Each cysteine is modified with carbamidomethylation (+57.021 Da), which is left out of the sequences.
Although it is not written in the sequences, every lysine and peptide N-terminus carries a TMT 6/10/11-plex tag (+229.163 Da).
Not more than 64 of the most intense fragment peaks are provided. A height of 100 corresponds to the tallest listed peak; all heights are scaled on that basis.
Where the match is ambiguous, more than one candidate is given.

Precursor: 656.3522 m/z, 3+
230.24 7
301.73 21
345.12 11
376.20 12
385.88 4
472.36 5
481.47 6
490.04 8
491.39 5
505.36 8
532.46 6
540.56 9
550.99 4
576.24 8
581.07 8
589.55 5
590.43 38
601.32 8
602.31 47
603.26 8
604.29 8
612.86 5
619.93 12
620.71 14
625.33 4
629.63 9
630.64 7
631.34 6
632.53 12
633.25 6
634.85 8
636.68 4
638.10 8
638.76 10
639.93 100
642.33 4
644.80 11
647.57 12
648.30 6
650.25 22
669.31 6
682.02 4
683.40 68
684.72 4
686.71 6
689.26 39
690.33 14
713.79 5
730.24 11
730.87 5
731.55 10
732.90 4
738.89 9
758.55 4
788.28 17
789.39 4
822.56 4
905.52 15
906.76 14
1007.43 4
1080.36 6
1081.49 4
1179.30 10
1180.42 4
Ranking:
* YLSGEEN[Deamidated]GVVSPEK - 95%
Modifications: deamidation on N7 | Elemental formula: C81[13C]8H141N17[15N]2O30 | Intensity explained: 57% | Precursor neutral mass: 1966.035 Da | Stretches of unproven order: Y1-L2, S3-G4, E5-G8
Annotated peaks:
b10++	639.93
b11++	683.40
y3+	602.31
y4+	689.26
b9++	590.43
b4+	650.25
y3++	301.73
y5+ or y13++	788.28
y4+ iso1	690.33
y1+	376.20
y4++	345.12
y12++	731.55
b8++	540.56
y2+	505.36
y3+ iso1	603.26
b8+	1080.36
b8+ iso1	1081.49

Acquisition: The study covers Homo sapiens and Mus musculus. Sample details: material: hippocampus; tmt channels: Ubqln2 knockout and wild type littermates mixed; method: TMT10-plex SPS-MS3, Orbitrap Fusion; fraction: 10. Digested with trypsin. Frag. method: CID. Expect fragment mass errors of up to 0.5 m/z.